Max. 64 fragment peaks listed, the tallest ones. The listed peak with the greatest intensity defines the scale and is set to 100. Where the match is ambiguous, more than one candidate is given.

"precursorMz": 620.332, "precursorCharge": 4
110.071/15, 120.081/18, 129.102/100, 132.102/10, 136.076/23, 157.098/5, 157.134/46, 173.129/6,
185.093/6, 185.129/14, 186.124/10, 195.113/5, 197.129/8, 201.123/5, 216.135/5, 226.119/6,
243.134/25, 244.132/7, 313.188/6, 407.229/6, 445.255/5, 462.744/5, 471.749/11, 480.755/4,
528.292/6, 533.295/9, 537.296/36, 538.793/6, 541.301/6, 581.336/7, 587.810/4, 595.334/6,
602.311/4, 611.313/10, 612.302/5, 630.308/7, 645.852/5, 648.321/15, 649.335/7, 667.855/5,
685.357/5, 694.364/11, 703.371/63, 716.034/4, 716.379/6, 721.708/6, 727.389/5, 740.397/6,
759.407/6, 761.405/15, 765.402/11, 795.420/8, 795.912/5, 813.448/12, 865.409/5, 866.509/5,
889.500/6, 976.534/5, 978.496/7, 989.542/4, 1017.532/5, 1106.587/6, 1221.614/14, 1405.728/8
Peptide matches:
  ALDKIRYESLTDPSKLDSGKEL [0.99]
Mods: none
Formula: C108H180N28O38
Intensity explained: 56%
Order not fixed by the main ion series: A1-L2, D3-E8, S18-E21
Fragment ions: 132.102 (y1), 136.076 (immonium Y), 157.098 (internal PS-28), 157.134 (a2), 173.129 (internal SL-28), 185.093 (internal PS), 185.129 (b2), 186.124 (internal GK), 201.123 (internal SL), 216.135 (internal SK), 243.134 (y2-18), 244.132 (internal DK), 313.188 (internal PSK), 445.255 (y8(2+)), 528.292 (y10-18(2+)), 533.295 (y5), 537.296 (y10(2+)), 538.793 (b9(2+)), 541.301 (internal PSKLD), 595.334 (b10(2+)), 630.308 (y6-18), 645.852 (b11(2+)), 648.321 (y6), 694.364 (b12-18(2+)), 703.371 (b12(2+)), 761.405 (y7), 765.402 (y20(3+)), 795.420 (b14(2+)), 889.500 (y8), 976.534 (y9), 989.542 (b8), 1017.532 (y18-17(2+)), 1405.728 (b12)

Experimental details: The study's record names Escherichia coli and Homo sapiens. Sample conditions: strain: A549; material: cells. There was no protease digestion in this experiment. These are HCD spectra acquired on Orbitrap Exploris 480.